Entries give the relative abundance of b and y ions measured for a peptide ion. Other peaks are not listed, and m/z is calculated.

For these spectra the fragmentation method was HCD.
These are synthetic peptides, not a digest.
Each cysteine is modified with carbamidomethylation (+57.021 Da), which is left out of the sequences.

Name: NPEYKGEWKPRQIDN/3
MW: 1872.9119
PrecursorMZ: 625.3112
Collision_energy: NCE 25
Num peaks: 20
133.0608 222 y1
212.1030 222 b2
248.0877 83 y2
341.1456 166 b3
371.6957 83 y6(2+)
435.7432 83 y7(2+)
528.7829 555 y8(2+)
566.7747 305 b9(2+)
621.8149 361 y10(2+)
685.8624 222 y11(2+)
742.3842 999 y6
757.3810 55 b12(2+)
767.3940 527 y12(2+)
813.9230 83 b13(2+)
818.3679 222 b7
831.9153 388 y13(2+)
870.4792 55 y7
871.4365 194 b14(2+)
880.4418 388 y14(2+)
1004.4472 111 b8

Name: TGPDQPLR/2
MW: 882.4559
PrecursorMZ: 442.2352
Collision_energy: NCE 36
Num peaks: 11
159.0764 170 b2
175.1190 410 y1
288.2030 60 y2
363.2007 330 y6(2+)
371.1561 20 b4
385.2558 999 y3
391.7114 30 y7(2+)
513.3143 949 y4
628.3413 959 y5
725.3940 300 y6
782.4155 160 y7

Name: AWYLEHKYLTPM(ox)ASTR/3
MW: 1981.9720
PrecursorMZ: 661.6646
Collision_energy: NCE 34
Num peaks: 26
175.1190 182 y1
258.1237 999 b2
276.1666 20 y2
339.6656 515 y6(2+)
363.1987 71 y3
421.1870 192 b3
434.2358 282 y4
534.2711 20 b4
546.2691 30 b8(2+)
581.2712 141 y5
592.3106 71 y10(2+)
653.3350 111 b10(2+)
660.8401 121 y11(2+)
663.3137 50 b5
678.3239 575 y6
725.3614 40 y12(2+)
779.3716 192 y7
781.9034 50 y13(2+)
800.3726 81 b6
863.4351 161 y14(2+)
892.4557 161 y8
928.4676 71 b7
956.4747 20 y15(2+)
1055.5190 262 y9
1091.5309 40 b8
1183.6140 81 y10

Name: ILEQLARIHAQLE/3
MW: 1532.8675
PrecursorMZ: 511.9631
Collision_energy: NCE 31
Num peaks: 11
148.0604 920 y1
227.1754 381 b2
261.1445 342 y2
389.2031 131 y3
537.8246 145 b9(2+)
573.3431 223 b10(2+)
589.8356 408 y10(2+)
597.2991 92 y5
637.3724 749 b11(2+)
654.3569 999 y11(2+)
710.8990 959 y12(2+)

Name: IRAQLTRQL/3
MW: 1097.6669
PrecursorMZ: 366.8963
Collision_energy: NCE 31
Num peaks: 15
132.1019 60 y1
135.5999 20 b2(2+)
235.1477 60 b4(2+)
259.1583 20 y4(2+)
260.1605 30 y2
270.1924 240 b2
341.2296 180 b3
416.2616 300 y3
420.2641 190 b7(2+)
469.2881 779 b4
484.2934 150 b8(2+)
493.2987 260 y8(2+)
517.3093 999 y4
582.3722 80 b5
630.3933 300 y5

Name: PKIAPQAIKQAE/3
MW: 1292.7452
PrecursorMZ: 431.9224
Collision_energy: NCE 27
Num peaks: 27
148.0604 599 y1
219.0975 180 y2
226.1550 210 b2
254.1681 180 b5(2+)
294.6712 130 y5(2+)
318.1974 509 b6(2+)
330.1898 30 y6(2+)
339.2391 150 b3
347.1561 200 y3
353.7159 250 b7(2+)
410.2762 619 b4
442.7455 240 y8(2+)
474.3055 40 b9(2+)
475.2511 869 y4
478.2640 20 y9(2+)
507.3289 50 b5
538.3348 290 b10(2+)
573.8533 370 b11(2+)
588.3351 709 y5
598.8535 100 y11(2+)
635.3875 180 b6
659.3723 999 y6
706.4246 310 b7
787.4308 60 y7
819.5087 130 b8
884.4836 20 y8
947.6036 40 b9

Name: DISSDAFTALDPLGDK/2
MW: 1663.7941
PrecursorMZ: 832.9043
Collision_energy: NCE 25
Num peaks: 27
147.1128 40 y1
229.1183 390 b2
262.1397 30 y2
316.1503 170 b3
319.1612 160 y3
403.1823 30 b4
432.2453 20 y4
518.2093 130 b5
529.2980 739 y5
589.2464 280 b6
644.3250 519 y6
675.3328 20 y13(2+)
718.8488 80 y14(2+)
736.3148 190 b7
757.4091 410 y7
828.4462 589 y8
837.3625 120 b8
908.3996 140 b9
929.4938 999 y9
1021.4836 70 b10
1076.5623 709 y10
1136.5106 30 b11
1147.5994 300 y11
1262.6263 190 y12
1346.6475 10 b13
1349.6583 200 y13
1436.6903 280 y14

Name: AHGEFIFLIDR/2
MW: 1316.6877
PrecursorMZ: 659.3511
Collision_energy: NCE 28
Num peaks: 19
175.1190 130 y1
209.1033 919 b2
266.1248 120 b3
290.1459 40 y2
395.1674 140 b4
403.2299 40 y3
516.3140 60 y4
542.2358 90 b5
623.8326 519 y10(2+)
655.3198 110 b6
663.3824 190 y5
776.4665 130 y6
802.3882 30 b7
915.4723 30 b8
923.5349 200 y7
1028.5564 20 b9
1052.5775 110 y8
1109.5990 999 y9
1143.5834 20 b10

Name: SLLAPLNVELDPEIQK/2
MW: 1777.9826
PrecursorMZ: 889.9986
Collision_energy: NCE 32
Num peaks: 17
147.1128 240 y1
201.1234 609 b2
275.1714 120 y2
314.2074 569 b3
385.2445 110 b4
388.2554 160 y3
614.3508 999 y5
697.8799 230 y12(2+)
729.3777 150 y6
733.3985 140 y13(2+)
842.4618 130 y7
971.5044 260 y8
1070.5729 120 y9
1184.6157 220 y10
1297.6998 80 y11
1394.7526 500 y12
1465.7897 60 y13

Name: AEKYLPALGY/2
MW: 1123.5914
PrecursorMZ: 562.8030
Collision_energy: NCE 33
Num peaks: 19
182.0812 909 y1
201.0870 70 b2
239.1026 999 y2
329.1819 80 b3
351.6947 60 b6(2+)
352.1867 160 y3
387.2133 40 b7(2+)
423.2238 30 y4
443.7553 20 b8(2+)
472.2660 20 b9(2+)
492.2453 210 b4
520.2766 509 y5
605.3293 450 b5
633.3607 40 y6
702.3821 50 b6
773.4192 649 b7
886.5033 240 b8
924.5189 80 y8
943.5247 110 b9

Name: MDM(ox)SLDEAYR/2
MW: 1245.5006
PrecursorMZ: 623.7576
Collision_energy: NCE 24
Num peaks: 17
175.1190 170 y1
247.0747 250 b2
338.1823 210 y2
394.1101 300 b3
409.2194 190 y3
481.1421 120 b4
500.7238 659 y8(2+)
538.2620 250 y4
558.2373 380 y9(2+)
594.2262 90 b5
653.2889 999 y5
709.2531 90 b6
766.3730 390 y6
853.4050 859 y7
909.3328 50 b8
1000.4404 370 y8
1115.4674 320 y9

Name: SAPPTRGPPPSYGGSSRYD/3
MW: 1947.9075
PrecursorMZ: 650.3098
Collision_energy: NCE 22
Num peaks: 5
159.0764 285 b2
431.2325 285 b9(2+)
741.3162 285 y7
847.4001 713 y16(2+)
895.9265 999 y17(2+)